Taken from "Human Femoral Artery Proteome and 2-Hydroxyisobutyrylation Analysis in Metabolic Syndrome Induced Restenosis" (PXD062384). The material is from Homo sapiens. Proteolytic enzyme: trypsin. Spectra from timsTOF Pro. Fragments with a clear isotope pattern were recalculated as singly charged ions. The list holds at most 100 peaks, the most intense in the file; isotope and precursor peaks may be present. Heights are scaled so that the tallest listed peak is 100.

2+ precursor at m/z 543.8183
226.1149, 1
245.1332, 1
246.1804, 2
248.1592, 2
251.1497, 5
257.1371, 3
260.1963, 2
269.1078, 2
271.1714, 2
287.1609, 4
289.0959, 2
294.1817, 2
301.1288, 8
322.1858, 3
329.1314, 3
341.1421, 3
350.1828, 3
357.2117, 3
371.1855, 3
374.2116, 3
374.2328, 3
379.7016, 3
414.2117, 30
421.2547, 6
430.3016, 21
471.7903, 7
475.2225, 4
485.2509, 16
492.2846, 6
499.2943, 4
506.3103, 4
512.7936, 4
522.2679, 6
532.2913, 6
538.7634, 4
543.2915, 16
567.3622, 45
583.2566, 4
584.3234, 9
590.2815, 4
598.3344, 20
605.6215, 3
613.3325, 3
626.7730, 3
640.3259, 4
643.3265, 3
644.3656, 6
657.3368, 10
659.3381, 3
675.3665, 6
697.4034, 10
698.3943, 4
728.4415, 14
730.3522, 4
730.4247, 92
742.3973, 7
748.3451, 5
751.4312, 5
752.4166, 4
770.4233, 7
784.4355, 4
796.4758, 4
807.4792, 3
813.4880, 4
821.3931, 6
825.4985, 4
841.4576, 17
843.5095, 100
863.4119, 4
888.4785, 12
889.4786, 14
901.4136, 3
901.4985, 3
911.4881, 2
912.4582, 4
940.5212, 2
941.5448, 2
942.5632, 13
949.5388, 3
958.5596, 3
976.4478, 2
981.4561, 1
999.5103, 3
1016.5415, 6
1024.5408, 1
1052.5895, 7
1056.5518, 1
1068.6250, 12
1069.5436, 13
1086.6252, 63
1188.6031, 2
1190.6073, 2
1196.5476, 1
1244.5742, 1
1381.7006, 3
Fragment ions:
246.1804 → y2
430.3016 → y4
567.3622 → y5
730.4247 → y6
843.5095 → y7
942.5632 → y8
471.7903 → y8^2
357.2117 → b4
657.3368 → b6
770.4233 → b7
841.4576 → b8
940.5212 → b9
506.3103 → y9-H2O^2
226.1149 → b3-H2O
752.4166 → b7-H2O
1086.6252 → prec
251.1497 → int(HL)
301.1288 → int(YH)
322.1858 → int(HLA)
414.2117 → int(LYH)
421.2547 → int(HLAV)
485.2509 → int(YHLA)
Leading candidate: GSVLYHLAVK - 99%
Modified residues: none; Precursor mass error: -1.2 ppm; Explained intensity: 57%; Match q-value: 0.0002; Source protein: Contactin-4 (CNTN4, Q8IWV2); Residues: 869-878; Taxon: Homo sapiens; Precursor neutral mass: 1085.622 Da